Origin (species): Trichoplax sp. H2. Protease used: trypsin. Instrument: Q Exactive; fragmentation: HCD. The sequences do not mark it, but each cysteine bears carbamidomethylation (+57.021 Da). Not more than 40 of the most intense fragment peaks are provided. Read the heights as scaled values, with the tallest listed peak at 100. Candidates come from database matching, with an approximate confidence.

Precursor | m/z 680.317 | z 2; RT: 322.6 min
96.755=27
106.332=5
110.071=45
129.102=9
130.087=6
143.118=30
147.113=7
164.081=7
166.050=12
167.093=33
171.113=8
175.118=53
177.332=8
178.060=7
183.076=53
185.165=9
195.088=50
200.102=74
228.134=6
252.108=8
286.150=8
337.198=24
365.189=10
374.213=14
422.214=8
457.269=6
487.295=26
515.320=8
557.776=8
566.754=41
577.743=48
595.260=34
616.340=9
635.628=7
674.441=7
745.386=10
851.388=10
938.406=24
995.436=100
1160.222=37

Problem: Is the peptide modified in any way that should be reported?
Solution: No, there is none to report.

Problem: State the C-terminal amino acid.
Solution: R (arginine).

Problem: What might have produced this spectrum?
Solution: AVGHGSGDEFVER
Estimated confidence: 99%
Not ruled out: none found

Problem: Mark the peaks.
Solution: 110.071 -> imm(H), 143.118 -> a2, 167.093 -> GH-CO internal, 171.113 -> b2, 175.118 -> y1, 195.088 -> GH internal, 228.134 -> b3, 252.108 -> GHG internal, 286.150 -> y2-H2O, 337.198 -> a4, 365.189 -> b4, 422.214 -> b5, 566.754 -> y10²⁺, 595.260 -> y11²⁺, 851.388 -> y7, 938.406 -> y8, 995.436 -> y9

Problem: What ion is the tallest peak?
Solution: m/z 995.436 is assigned as y9, that is, the last 9 residues (GSGDEFVER), charge 1+.

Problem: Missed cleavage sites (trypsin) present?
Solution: There are none.

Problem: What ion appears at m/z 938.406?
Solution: The peak at m/z 938.406 is the ion y8, which here means the last 8 residues (SGDEFVER), charge 1+.

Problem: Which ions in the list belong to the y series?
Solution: y1, y7, y8, y9, y10 and y11.